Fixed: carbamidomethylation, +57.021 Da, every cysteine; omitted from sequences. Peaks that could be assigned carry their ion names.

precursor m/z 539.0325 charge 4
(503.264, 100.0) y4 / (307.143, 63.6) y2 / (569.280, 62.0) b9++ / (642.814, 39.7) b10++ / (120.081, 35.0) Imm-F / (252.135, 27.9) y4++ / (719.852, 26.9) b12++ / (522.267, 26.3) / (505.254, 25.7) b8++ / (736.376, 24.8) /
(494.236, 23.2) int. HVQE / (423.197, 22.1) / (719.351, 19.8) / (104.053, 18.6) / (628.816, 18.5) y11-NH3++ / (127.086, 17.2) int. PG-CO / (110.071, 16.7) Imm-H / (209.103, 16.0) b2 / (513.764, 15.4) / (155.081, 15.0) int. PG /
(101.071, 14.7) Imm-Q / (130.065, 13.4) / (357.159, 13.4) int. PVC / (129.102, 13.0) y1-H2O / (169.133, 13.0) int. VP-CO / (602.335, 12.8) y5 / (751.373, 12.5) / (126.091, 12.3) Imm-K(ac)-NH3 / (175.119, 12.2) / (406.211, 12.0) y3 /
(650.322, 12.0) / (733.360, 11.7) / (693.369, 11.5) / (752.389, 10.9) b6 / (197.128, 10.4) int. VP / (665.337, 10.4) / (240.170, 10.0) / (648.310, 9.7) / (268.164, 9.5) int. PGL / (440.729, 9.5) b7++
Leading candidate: AHHK(ac)HVQEQFPGLVPVCK
How sure: firm
Close rivals: none in contention
Modifications: acetylation on K4
Intensity explained: 73%
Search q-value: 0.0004
Measured neutral mass: 2152.101 Da

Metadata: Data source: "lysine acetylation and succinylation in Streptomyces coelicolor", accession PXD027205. The sample was prepared from Streptomyces coelicolor. Recorded for this sample: strain: M145; material: mycelium cells; medium: TSB with 50 mM glucose; time: log phase, 2 days. The protease used was trypsin. Precursors were fragmented using HCD; instrument: Q Exactive HF-X.